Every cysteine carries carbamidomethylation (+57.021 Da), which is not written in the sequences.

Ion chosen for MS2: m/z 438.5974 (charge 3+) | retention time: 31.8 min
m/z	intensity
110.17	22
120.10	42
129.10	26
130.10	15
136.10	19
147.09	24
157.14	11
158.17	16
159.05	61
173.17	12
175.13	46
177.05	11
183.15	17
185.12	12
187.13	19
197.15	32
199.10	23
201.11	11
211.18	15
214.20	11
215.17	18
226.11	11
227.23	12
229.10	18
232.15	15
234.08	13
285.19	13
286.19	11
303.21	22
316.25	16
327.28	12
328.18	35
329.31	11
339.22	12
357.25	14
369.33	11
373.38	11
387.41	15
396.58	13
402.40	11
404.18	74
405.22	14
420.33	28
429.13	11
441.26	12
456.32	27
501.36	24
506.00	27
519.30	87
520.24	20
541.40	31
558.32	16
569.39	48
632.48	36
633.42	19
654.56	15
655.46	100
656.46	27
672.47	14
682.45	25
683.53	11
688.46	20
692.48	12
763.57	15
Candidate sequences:
1. KIDVLIIDTAGR 99%
Modifications: none
Chemical formula: C58H104N16O18
Monoisotopic mass: 1312.7715 Da
Intensity explained: 39%
Backbone bonds with an ion: 9 of 11
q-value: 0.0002
From protein: Signal recognition particle receptor FtsY (ftsY, P57137)
Position in protein: 259-270
Explained peaks: 519.30 y(5), 404.18 y(4), 569.39 b(5), 175.13 y(1), 632.48 y(6), 541.40 a(5) or b(10)++, 456.32 b(4), 682.45 b(6), 303.21 y(3), 520.24 y(5) iso1, 633.42 y(6) iso1, 215.17 y(2)-NH3, 232.15 y(2), 405.22 y(4) iso1, 357.25 b(3), 285.19 y(3)-H2O or b(5)++, 339.22 b(3)-H2O, 373.38 y(7)++, 214.20 a(2) or y(2)-H2O, 683.53 b(6) iso1, 157.14 y(1)-H2O

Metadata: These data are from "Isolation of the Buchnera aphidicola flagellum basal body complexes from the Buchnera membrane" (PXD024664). The sample was sourced from Buchnera aphidicola str. APS (Acyrthosiphon pisum). Sample conditions: strain: APS (symbiont of Acyrthosiphon pisum); material: Buchnera cells isolated from pea aphids; host: Acyrthosiphon pisum line LSR1, 4th instar. Cleavage enzyme: trypsin. What were the spectra measured on? Orbitrap Fusion. Fragment tolerance: 0.5 m/z.